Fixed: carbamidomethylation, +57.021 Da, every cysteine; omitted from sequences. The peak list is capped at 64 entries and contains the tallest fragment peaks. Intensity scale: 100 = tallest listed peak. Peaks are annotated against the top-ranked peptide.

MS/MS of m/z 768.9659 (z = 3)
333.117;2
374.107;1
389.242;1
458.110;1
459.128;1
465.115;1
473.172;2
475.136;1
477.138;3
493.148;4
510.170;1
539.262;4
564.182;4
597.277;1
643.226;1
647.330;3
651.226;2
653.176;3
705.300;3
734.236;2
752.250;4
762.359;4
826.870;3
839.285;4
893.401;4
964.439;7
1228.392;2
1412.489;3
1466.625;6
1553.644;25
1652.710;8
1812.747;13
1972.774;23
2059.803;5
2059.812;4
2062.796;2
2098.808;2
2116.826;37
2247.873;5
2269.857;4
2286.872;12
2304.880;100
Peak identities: 389.24 is y3 +NKK, 647.33 is y5 +EE, 762.36 is y6 +D, 893.40 is y7 +M, 964.44 is y8 +A, 539.26 is y9 2+ +I, 705.30 is y12 2+ +CGD, 1466.63 is y13 +G, 1553.64 is y14 +S, 1652.71 is y15 +V, 826.87 is y15 2+, 1812.75 is y16 +C, 1972.77 is y17 +C, 2059.81 is y18 +S, 2116.83 is y19 +G, 2247.87 is y20 +M, 333.12 is b4, 493.15 is b5 +C, 653.18 is b6 +C, 752.25 is b7 +V, 839.29 is b8 +S, 1228.39 is b12, 1412.49 is b14 +IA, 2098.81 is y19-H2O, 475.14 is b5-H2O, 734.24 is b7-H2O, 2304.88 is precursor
Best match: GMGSCCVSGCGDIAMDEENKK
Estimated confidence: 0.99
Calculated mass: 2303.8949 Da; Error: -8.3 ppm; Matched intensity: 87%; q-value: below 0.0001; Stretches of unproven order: C10-D12, N19-K21

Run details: Protease: trypsin.